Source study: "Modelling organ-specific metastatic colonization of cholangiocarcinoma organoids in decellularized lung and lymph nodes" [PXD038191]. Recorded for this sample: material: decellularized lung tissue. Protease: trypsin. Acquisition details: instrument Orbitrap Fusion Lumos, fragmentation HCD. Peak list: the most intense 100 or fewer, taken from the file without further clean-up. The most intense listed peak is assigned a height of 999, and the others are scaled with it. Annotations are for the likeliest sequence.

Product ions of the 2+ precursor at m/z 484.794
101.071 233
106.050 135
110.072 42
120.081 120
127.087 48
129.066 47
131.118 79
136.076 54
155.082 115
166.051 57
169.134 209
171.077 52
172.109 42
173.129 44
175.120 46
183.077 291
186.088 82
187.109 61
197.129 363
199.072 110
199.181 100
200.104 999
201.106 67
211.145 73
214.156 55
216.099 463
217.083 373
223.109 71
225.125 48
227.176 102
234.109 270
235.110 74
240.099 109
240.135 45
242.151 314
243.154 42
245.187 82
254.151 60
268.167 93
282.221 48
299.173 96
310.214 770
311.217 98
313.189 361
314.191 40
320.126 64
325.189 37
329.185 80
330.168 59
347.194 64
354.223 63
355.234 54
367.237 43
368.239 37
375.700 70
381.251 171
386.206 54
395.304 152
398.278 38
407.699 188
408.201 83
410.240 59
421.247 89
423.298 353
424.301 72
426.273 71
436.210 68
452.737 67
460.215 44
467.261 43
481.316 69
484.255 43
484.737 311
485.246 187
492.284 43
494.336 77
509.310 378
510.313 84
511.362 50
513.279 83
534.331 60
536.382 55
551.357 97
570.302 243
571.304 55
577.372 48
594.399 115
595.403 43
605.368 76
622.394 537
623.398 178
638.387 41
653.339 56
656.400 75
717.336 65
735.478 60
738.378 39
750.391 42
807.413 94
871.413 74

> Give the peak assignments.
  106.05 y1 +S
  234.11 y2 +Q
  347.19 y3 +L
  656.40 y6 +PVL
  200.10 b2 +AQ
  313.19 b3 +L
  410.24 b4 +P
  509.31 b5 +V
  622.39 b6 +L
  735.48 b7 +L
  216.10 y2-H2O
  217.08 y2-NH3
  329.19 y3-H2O
  330.17 y3-NH3
  638.39 y6-H2O
  183.08 b2-NH3
  492.28 b5-NH3
  605.37 b6-NH3
  172.11 a2
  481.32 a5
  594.40 a6
  310.21 int(LPV)
  355.23 int(LLQ)
  423.30 int(LPVL)
  551.36 int(PVLLQ)
  101.07 Q immonium
  201.11 b2 isotope
  235.11 y2 isotope
  311.22 int(LPV) isotope
  314.19 b3 isotope
  424.30 int(LPVL) isotope
  510.31 b5 isotope
  595.40 a6 isotope
  623.40 b6 isotope

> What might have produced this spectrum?
AQLPVLLQS
Est. probability: 0.99